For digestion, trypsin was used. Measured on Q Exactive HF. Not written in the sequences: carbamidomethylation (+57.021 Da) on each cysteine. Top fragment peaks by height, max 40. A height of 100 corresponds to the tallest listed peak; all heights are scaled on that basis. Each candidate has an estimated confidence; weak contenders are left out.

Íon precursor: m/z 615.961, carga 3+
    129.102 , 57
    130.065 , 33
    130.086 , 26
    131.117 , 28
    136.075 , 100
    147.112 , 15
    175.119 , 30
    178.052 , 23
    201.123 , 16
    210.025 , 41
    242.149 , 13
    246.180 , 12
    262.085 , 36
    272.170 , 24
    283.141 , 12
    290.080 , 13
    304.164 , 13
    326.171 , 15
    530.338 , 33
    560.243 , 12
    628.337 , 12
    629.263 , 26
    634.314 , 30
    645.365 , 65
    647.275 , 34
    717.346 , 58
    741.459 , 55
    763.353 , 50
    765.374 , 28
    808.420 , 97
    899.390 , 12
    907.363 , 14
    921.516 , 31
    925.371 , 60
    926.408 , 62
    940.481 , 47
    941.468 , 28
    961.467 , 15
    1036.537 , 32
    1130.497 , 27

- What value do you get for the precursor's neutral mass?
  Evaluating 3 × (m/z − 1.00728) gives 1844.861 Da.

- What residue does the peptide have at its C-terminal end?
  Arginine (R)

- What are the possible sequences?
  HSYTASYDIYDLNKR
Certainty: 99%

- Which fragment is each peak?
  136.08 [imm Y] | 808.42 [y6] | 645.37 [y5] | 925.37 [b8] | 647.28 [b6] | 530.34 [y4] | 1036.54 [y8] | 921.52 [y7] | 175.12 [y1] | 629.26 [b6-H2O] | 560.24 [b5] | 628.34 [y5-NH3]